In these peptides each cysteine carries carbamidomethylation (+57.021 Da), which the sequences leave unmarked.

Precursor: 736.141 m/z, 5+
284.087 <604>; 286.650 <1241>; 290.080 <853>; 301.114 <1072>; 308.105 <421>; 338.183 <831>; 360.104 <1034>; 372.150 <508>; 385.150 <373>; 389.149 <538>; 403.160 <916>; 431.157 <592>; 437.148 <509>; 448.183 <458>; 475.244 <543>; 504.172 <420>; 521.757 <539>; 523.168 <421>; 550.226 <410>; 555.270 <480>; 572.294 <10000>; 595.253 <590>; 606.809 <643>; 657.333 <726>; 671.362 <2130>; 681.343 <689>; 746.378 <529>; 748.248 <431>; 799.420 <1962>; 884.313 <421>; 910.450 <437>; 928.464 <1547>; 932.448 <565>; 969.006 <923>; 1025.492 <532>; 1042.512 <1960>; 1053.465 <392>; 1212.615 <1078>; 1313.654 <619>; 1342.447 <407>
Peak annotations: b3-NH3 at 284.087, y4++ at 286.650, int(CE) at 290.080, b3 at 301.114, int(FC) at 308.105, y2 at 338.183, int(DED) at 360.104, int(NEQ) at 372.150, int(CEV) at 389.149, b4-NH3 at 431.157, int(FCE) at 437.148, b4 at 448.183, y3 at 475.244, int(CEVD) at 504.172, y8++ at 521.757, int(DEDY) at 523.168, y4-NH3 at 555.270, y4 at 572.294, b5 at 595.253, y10++ at 606.809, y11++ at 657.333, y5 at 671.362, y6 at 799.420, y7-H2O at 910.450, y7 at 928.464, y8 at 1042.512, y10 at 1212.615, y11 at 1313.654
Best candidate: GNEFFCEVDEDYIQDKFNLTGLNEQVPHYR
Confidence: highly likely, 90%
PTMs: only the fixed ones
Formula: C163H234N42O54S
Calculated mass: 3675.6576 Da
Explained intensity: 83%
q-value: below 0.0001
Taxon: Homo sapiens
Order not fixed by the main ion series: G1-E3, C6-L19, G21-L22, Y29-R30

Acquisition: The sample under study is from Homo sapiens. Conditions of this sample: strain: HEK293T; material: cells; treatment: paclitaxel (mitotic arrest); time: mitosis; medium: DMEM with 10% fetal bovine serum; extract: anti-FLAG immunoprecipitation, in-gel digest. The protease here was trypsin. The mass spectrometer used was Q Exactive HF, with HCD as the fragmentation method.